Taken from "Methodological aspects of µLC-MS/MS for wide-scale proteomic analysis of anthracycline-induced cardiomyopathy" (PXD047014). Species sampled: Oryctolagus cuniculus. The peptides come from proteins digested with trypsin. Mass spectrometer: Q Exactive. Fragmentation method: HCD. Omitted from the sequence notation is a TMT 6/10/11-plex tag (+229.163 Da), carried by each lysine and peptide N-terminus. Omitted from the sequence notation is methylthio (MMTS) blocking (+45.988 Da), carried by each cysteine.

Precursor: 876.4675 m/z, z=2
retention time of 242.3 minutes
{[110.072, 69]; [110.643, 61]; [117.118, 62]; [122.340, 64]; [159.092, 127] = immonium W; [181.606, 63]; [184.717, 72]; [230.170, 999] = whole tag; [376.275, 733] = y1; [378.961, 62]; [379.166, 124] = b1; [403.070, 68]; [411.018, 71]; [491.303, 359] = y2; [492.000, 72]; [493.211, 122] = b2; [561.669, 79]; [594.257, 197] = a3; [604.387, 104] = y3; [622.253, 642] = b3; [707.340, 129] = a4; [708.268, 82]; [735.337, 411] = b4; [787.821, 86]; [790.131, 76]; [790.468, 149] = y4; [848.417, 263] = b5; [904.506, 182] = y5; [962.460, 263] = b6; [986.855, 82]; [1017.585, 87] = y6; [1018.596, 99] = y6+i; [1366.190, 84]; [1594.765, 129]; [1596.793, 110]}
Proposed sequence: CNEIINWLDK
Match confidence: 0.99
Molecular formula: C72[13C]8H128N16[15N]2O21S2
Explained intensity: 78%
Bond coverage: 9 of 9
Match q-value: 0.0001
Observed mass: 1750.920 Da
Residues the ladder does not order: none